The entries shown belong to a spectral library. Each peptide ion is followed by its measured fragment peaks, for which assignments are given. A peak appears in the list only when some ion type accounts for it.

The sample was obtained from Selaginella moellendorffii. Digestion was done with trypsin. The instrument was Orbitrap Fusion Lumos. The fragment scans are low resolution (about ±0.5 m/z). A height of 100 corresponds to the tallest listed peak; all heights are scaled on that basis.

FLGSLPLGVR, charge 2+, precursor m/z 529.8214
233.22 (14) <a2+>
261.22 (15) <b2+>
318.33 (3) <b3+>
331.39 (2) <y3+>
387.34 (3) <b4-H2O+>
405.30 (4) <b4+>
490.39 (5) <a5+>
500.42 (14) <b5-H2O+>
501.35 (4) <b5-H2O+ isotope>
518.42 (21) <b5+>
519.40 (5) <b5+ isotope>
521.10 (25) <parent-H2O++>
541.48 (54) <y5+>
542.48 (13) <y5+ isotope>
654.61 (13) <y6+>
655.63 (4) <y6+ isotope>
741.67 (7) <y7+>
742.63 (3) <y7+ isotope>
798.68 (100) <y8+>
799.67 (40) <y8+ isotope>
Reliability: firm, 99%

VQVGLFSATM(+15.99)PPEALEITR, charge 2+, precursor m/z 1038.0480
885.71 (5) <b9-H2O+>
903.75 (8) <b9+>
924.78 (10) <y17++>
1025.80 (100) <y9+>
1026.79 (28) <y9+ isotope>
1050.87 (8) <b10+>
1147.82 (4) <b11+>
1172.85 (15) <y10+>
1173.84 (5) <y10+ isotope>
1273.94 (16) <y11+>
1275.07 (6) <y11+ isotope>
1345.02 (8) <y12+>
1432.02 (19) <y13+>
1433.11 (5) <y13+ isotope>
Reliability: firm, 98%

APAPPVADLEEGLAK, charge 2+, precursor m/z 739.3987
533.52 (2) <b6+>
620.13 (100) <y12++>
701.55 (2) <b8-H2O+>
759.59 (2) <y7+>
874.68 (4) <y8+>
945.68 (6) <y9+>
946.70 (4) <y9+ isotope>
1141.81 (14) <y11+>
1142.87 (6) <y11+ isotope>
1147.83 (2) <b12+>
1238.90 (8) <y12+>
1239.93 (5) <y12+ isotope>
Reliability: firm, 98%